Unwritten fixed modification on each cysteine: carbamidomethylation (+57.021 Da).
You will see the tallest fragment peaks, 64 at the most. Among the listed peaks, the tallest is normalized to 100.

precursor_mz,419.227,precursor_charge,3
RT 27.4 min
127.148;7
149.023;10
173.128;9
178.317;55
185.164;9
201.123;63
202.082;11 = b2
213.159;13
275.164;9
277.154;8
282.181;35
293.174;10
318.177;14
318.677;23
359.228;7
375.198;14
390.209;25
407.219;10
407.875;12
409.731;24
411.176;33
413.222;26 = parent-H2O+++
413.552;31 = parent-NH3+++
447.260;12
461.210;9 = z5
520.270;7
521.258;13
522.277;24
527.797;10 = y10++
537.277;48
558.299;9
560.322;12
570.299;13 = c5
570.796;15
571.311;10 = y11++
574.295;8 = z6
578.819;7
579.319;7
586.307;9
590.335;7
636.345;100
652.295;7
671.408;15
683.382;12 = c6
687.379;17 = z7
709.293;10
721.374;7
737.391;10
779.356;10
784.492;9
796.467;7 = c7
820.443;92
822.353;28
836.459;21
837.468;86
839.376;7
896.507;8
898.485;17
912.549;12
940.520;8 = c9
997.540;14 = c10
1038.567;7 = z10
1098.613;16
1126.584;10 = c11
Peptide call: NSTIHLLSGGEK, 0.99
Theoretical neutral mass: 1254.6568 Da
Matched intensity: 16%
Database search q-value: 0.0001
Neutral mass: 1254.659 Da

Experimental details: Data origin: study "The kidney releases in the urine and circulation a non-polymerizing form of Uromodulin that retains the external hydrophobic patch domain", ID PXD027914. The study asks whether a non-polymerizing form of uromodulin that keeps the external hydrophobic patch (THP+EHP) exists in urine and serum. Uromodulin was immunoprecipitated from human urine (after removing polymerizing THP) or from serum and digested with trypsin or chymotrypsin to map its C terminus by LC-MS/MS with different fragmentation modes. Experimental condition: organism: Homo sapiens; method: Orbitrap Fusion Lumos, trypsin digest, EThcD. Proteolytic enzyme: trypsin. Dissociation method: EThcD.